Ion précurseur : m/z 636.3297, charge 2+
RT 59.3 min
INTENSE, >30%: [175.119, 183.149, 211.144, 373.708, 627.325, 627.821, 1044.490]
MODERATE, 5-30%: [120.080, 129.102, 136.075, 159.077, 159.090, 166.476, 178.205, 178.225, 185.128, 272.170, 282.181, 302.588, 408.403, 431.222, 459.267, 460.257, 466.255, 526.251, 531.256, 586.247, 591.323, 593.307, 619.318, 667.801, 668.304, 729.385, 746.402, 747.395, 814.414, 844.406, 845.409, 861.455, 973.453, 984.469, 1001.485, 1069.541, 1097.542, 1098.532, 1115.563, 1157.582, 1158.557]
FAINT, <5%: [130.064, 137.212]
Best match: PLAEDMRGNLR - 0.99
Elemental formula: C52H90N18O17S | Error: -0.3 ppm | Explained intensity: 68% | Bond coverage: 6 of 10 | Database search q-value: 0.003 | Precursor neutral mass: 1270.645 Da | Order not fixed by the main ion series: P1-L2, M6-R7, G8-L10
Fragment ions: y1 (175.119); y4 (459.267); y6 (746.402); y6^2 (373.708); y7^2 (431.222); y9^2 (531.256); b2 (211.144); b3 (282.181); b5 (526.251); b10 (1097.542); y6-NH3 (729.385); y7-NH3 (844.406); y8-NH3 (973.453); y9-NH3 (1044.490); y10-NH3 (1157.582); a2 (183.149); a10 (1069.541); p-H2O^2 (627.325); p-NH3^2 (627.821); internal LA (185.128); y7-NH3+i (845.409)

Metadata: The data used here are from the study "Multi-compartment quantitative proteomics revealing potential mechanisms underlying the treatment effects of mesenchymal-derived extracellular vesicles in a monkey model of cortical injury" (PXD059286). Sample species: Macaca mulatta. Conditions of this sample: material: depleted plasma; health: cortical injury of primary motor cortex; time: 14 days after injury (before second infusion). Digest: trypsin. Instrument: Orbitrap Fusion Lumos (fragmentation by HCD).